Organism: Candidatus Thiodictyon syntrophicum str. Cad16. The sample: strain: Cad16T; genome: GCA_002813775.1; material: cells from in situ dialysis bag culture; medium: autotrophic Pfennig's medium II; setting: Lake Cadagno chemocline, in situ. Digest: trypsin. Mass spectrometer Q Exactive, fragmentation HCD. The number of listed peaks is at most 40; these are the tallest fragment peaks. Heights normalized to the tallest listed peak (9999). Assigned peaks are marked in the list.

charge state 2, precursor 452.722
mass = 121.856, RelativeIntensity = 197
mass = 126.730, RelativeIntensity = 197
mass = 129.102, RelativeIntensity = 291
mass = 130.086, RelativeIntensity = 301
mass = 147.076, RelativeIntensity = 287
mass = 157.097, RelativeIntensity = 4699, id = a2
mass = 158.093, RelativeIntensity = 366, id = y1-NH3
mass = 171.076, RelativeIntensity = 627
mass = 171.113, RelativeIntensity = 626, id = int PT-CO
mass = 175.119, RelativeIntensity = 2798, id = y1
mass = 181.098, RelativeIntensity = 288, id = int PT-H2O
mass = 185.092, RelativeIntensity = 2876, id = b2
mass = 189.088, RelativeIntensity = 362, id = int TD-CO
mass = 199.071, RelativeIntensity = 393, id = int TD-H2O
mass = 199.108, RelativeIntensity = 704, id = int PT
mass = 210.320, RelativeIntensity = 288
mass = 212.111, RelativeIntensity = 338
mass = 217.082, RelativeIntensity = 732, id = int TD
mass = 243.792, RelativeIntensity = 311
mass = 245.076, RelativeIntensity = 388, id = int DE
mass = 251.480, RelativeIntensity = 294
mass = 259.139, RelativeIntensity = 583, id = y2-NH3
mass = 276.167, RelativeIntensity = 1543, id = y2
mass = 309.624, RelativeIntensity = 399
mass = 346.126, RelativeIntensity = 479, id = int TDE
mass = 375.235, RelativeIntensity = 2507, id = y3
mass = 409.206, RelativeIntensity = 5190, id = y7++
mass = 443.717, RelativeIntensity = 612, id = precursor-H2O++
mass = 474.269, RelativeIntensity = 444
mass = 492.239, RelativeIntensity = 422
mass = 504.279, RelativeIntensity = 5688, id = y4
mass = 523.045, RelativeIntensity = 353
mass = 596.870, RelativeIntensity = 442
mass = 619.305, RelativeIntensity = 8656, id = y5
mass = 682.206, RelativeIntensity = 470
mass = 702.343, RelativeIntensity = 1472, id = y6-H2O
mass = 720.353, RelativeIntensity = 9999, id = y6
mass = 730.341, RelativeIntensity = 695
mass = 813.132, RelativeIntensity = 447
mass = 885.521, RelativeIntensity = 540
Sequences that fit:
- SPTDEVTR (0.99)
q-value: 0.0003 | From protein: IMP dehydrogenase (THSYN_23450, A0A2K8UDF0) | Organism: Candidatus Thiodictyon | Residues whose order the peaks leave open: none